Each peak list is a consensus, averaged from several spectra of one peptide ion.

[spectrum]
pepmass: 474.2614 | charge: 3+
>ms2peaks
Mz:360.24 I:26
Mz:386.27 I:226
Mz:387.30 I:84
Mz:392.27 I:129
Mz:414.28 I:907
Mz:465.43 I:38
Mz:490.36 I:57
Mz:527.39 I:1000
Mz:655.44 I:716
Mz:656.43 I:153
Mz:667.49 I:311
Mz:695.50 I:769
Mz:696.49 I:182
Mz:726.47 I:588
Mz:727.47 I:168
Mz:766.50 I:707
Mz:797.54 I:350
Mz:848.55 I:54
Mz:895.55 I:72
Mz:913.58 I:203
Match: RQEIPAAFVSFR (0.99)
Calculated mass: 1419.7623 Da
Explained peaks: 527.39 [b4] | 414.28 [b3] | 695.50 [b6] | 655.44 [y5] | 766.50 [b7] | 726.47 [y6] | 797.54 [y7] | 386.27 [a3] | 913.58 [b8] | 696.49 [b6 iso1] | 727.47 [y6 iso1] | 656.43 [y5 iso1] | 392.27 [y3-NH3] | 895.55 [b8-H2O] | 490.36 [y4-H2O]

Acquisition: Organism: Zea mays. Frag. method: HCD. Fragment masses are of low resolution, good to about 0.5 m/z.